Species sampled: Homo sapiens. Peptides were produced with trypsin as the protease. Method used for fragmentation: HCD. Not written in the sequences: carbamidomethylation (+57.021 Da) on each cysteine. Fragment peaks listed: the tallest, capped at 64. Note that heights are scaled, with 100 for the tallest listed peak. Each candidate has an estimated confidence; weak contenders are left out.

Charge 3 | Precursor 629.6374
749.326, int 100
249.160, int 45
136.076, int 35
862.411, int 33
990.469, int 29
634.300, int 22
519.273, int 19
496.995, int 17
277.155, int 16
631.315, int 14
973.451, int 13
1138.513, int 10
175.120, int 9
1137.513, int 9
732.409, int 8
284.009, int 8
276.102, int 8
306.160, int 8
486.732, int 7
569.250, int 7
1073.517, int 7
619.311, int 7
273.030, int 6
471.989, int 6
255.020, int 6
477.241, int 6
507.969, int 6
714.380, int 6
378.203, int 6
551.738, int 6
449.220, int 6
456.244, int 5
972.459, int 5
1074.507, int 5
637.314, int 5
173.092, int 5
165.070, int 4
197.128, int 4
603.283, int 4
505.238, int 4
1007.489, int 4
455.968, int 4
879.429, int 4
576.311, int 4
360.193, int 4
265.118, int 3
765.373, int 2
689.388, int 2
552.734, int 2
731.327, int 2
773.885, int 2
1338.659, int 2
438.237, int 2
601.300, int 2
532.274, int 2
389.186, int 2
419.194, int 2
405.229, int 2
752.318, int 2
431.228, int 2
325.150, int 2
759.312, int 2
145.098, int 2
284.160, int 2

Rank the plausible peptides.
1. LYTATSLM[Oxidation]QIDDNVMR (prob. 99%)

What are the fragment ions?
imm(Y) 136.08 | int. TA-CO 145.10 | int. TA 173.09 | y1 175.12 | a2 249.16 | int. YT 265.12 | int. M[Oxidation]Q 276.10 | b2 277.16 | y2 306.16 | b3-H2O 360.19 | b3 378.20 | int. LM[Oxidation]Q 389.19 | y3 405.23 | b4-H2O 431.23 | y8-H2O++ 486.73 | y4 519.27 | b5-H2O 532.27 | y9++ 569.25 | b6-H2O 619.31 | y5 634.30 | b6 637.31 | y6 749.33 | y7 862.41 | b8-H2O 879.43 | y8-H2O 972.46 | y8-NH3 973.45 | y8 990.47 | b9-H2O 1007.49 | y9 1137.51 | y9 M+1 1138.51